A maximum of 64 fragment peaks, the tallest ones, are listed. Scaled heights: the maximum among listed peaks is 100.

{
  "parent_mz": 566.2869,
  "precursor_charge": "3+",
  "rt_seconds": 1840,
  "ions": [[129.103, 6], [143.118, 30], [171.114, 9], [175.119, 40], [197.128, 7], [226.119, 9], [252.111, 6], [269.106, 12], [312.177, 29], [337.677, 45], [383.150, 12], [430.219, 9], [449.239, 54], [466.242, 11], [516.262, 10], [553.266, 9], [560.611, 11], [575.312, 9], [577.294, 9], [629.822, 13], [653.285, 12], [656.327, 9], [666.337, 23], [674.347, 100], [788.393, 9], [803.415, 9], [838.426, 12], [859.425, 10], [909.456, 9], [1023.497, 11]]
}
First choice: GIMHNLTAANPQHHR
ID confidence: 0.99
Mods: none | Formula: C71H113N27O20S | Calculated mass: 1695.8376 Da | Bonds covered: 11 of 14 | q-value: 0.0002 | From protein: Galactofuranosyltransferase GlfT2 (glfT2, O53585) | Organism: Mycobacterium tuberculosis | Precursor neutral mass: 1695.839 Da | Residues the ladder does not order: G1-I2, M3-H4, T7-A8
What each peak is:
  143.118 a2+
  171.114 b2+
  175.119 y1+
  226.119 internal-PQ
  252.111 internal-HN
  269.106 internal-MH
  312.177 y2+
  337.677 y5++
  383.150 internal-MHN
  430.219 y7++
  449.239 y3+
  466.242 internal-HNLT
  516.262 y9++
  553.266 b5+
  560.611 prec-NH3+++
  577.294 y4+
  629.822 y11++
  666.337 b6+
  674.347 y5+
  788.393 y6+
  838.426 b8+
  859.425 y7+
  909.456 b9+
  1023.497 b10+

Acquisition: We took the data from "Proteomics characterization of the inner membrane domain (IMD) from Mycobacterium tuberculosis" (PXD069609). Material from Mycobacterium tuberculosis TBR27 was analysed. Membrane domains of Mycobacterium tuberculosis were separated by sucrose density gradient into the inner membrane domain (IMD) and the conventional plasma membrane-cell wall fraction (PM-CW). Proteomes were compared in biological triplicates. A separate IP experiment used PyrD-HA to purify IMD vesicles, with wild-type as negative control. Experimental condition: material: inner membrane domain fraction; medium: Middlebrook 7H9 with OADC. The peptides result from digestion with trypsin. The instrument in this experiment was Q Exactive.